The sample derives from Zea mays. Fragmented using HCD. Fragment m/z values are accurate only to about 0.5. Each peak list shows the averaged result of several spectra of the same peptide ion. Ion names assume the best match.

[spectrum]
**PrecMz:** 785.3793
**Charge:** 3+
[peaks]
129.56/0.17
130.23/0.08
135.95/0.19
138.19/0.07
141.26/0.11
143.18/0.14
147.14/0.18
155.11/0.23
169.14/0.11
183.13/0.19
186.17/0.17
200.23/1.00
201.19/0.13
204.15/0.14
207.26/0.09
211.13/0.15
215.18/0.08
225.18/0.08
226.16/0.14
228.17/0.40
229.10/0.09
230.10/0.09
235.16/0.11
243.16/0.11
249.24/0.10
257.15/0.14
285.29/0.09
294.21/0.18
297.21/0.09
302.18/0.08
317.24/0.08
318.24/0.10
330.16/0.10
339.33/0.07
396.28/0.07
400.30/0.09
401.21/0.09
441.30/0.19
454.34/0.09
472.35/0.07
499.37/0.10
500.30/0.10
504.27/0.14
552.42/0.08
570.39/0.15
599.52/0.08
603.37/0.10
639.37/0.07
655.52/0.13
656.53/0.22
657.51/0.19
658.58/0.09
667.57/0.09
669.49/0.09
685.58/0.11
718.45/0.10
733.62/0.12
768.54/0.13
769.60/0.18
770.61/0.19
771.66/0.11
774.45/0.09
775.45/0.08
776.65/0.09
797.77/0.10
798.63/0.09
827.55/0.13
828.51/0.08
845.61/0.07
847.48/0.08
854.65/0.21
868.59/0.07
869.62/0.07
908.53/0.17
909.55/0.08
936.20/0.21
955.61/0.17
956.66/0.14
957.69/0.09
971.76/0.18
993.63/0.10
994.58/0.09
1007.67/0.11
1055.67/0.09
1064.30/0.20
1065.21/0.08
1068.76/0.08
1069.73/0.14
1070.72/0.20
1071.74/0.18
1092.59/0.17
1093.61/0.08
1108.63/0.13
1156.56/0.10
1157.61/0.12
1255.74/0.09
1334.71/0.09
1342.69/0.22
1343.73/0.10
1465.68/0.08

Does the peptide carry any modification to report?
Modifications to report: none.

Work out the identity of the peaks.
y1 +K: 147.14
y2 +F: 294.21
y3 +F: 441.30
y4 +E: 570.39
y5 +V: 669.49
y7 +SA: 827.55
y8 +Q: 955.61
y9 +H: 1092.59
y11 +NQ: 1334.71
y12 +M: 1465.68
y12^2+: 733.62
y14^2+ +LE: 854.65
y15^2+ +Y: 936.20
y16^2+ +A: 971.76
y18^2+ +GQ: 1064.30
b2 +NL: 228.17
b3 +G: 285.29
y4-H2O: 552.42
y14-H2O^2+: 845.61
b2-NH3: 211.13
b4-NH3: 396.28
a2: 200.23
a3: 257.15
y7 13C: 828.51
y9 13C: 1093.61

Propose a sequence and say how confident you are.
NLGQAYLEMNQHQSAVEFFK
Match probability: 99%
Other possibilities: none

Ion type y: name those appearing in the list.
y1, y2, y3, y4, y5, y7, y8, y9, y11, y12, y14, y15, y16 and y18.

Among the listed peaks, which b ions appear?
b2 and b3.

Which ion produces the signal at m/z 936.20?
That's y15^2+ at m/z 936.20, in other words the last 15 residues (YLEMNQHQSAVEFFK), charge 2+.